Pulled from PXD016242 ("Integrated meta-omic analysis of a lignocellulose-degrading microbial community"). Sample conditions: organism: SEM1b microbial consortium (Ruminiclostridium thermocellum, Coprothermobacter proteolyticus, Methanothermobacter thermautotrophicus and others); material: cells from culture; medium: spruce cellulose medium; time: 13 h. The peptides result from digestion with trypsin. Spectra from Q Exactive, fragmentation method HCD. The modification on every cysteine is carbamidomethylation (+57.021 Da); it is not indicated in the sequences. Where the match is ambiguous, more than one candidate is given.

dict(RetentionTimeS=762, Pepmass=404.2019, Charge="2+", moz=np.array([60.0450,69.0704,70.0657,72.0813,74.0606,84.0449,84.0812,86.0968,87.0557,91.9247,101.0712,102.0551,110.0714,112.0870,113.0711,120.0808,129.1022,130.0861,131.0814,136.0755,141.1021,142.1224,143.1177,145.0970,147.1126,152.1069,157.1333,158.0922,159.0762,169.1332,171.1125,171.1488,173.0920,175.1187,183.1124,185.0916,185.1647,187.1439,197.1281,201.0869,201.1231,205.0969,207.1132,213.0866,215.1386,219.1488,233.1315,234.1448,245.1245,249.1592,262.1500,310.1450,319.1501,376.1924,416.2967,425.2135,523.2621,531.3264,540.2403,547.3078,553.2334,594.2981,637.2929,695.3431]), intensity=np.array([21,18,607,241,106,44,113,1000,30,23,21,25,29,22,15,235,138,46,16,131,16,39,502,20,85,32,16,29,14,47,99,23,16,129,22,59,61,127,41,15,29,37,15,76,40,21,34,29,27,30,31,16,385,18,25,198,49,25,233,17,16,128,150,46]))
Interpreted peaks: 175.12 = y1, 262.15 = y2, 425.21 = y3, 540.24 = y4, 637.29 = y5, 319.15 = y5++, 171.11 = b2, 158.09 = y1-NH3, 245.12 = y2-NH3, 310.15 = y5-H2O++, 143.12 = a2, 185.09 = internal PD-CO, 213.09 = internal PD, 60.05 = S immonium, 70.07 = P immonium, 86.10 = L/I immonium, 112.09 = R-NH3 immonium, 136.08 = Y immonium
Candidate: GLPDYSR
Probability correct: 0.98
Mods: none | Monoisotopic mass: 806.3923 Da | Precursor error: -3.7 ppm | Bonds covered: 5 of 6 | Source protein: A-type ATP synthase subunit C (atpC, A0A842YQM2) | Protein positions: 87-93